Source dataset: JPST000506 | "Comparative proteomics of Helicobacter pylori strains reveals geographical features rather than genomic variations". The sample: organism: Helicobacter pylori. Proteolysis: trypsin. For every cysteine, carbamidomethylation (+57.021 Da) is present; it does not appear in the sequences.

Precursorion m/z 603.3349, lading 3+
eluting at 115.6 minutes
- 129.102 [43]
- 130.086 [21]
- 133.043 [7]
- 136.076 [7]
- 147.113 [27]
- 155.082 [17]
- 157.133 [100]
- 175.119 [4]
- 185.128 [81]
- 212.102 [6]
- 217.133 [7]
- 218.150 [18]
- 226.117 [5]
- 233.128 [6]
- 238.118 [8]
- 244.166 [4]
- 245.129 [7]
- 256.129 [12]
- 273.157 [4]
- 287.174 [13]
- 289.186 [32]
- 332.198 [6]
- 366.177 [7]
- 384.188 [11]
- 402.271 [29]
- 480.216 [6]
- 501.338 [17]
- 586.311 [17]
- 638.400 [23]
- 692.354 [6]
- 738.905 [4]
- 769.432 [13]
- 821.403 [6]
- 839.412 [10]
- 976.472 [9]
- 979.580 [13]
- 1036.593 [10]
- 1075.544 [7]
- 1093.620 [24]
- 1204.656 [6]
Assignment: AIFPGTQGGPLMHVIAAK
Confidence in the match: confident
Could also be: nothing close
PTMs: none | Chemical formula: C83H134N22O21S | Monoisotopic mass: 1806.9815 Da | Mass error: +0.8 ppm | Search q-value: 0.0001 | Organism: Helicobacter pylori | Precursor neutral mass: 1806.983 Da | Stretches of unproven order: A1-I2, P4-Q7, P10-L11
Fragment assignments: 129.102: y1-H2O | 130.086: y1-NH3 | 147.113: y1 | 155.082: int. PG | 157.133: a2 | 185.128: b2 | 212.102: int. GGP | 217.133: int. FP-CO | 218.150: y2 | 238.118: int. PGT-H2O | 245.129: int. FP | 256.129: int. PGT | 289.186: y3 | 332.198: b3 | 384.188: int. PGTQ | 402.271: y4 | 501.338: y5 | 638.400: y6 | 738.905: y15 2+ | 769.432: y7 | 979.580: y9 | 1036.593: y10 | 1093.620: y11 | 1204.656: y12-NH3